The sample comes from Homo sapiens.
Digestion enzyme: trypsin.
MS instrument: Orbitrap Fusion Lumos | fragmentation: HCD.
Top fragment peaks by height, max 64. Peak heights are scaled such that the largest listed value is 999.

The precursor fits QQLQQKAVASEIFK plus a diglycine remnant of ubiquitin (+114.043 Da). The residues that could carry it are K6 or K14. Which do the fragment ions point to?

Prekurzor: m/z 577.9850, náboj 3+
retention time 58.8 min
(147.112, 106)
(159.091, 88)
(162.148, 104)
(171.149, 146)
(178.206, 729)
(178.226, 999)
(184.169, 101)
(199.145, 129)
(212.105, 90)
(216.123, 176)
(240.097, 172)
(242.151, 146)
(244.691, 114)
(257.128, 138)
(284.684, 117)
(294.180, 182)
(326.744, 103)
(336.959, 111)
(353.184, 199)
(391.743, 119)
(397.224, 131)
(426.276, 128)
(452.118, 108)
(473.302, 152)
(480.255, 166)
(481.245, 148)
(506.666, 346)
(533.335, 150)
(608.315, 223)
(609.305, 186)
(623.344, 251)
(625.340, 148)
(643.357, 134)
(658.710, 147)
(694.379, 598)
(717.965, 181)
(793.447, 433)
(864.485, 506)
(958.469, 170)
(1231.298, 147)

The modification lies on K6, hence QQLQQK[GG]AVASEIFK. The site that agrees with y(5) at 623.344, y(6) at 694.379 and y(8) at 864.485 is K6 and not K14.

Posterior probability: 99%
Identified fragments: y(6) = 694.379, y(8) = 864.485, y(7) = 793.447, y(5) = 623.344, b(5)-H2O = 608.315, b(3)-NH3 = 353.184, b(5)-NH3 = 609.305, y(2) = 294.180, b(2)-NH3 = 240.097, b(4)-H2O = 480.255, b(4)-NH3 = 481.245, int QL = 242.151, b(2) = 257.128, y(7) 2+ = 397.224, y(1) = 147.112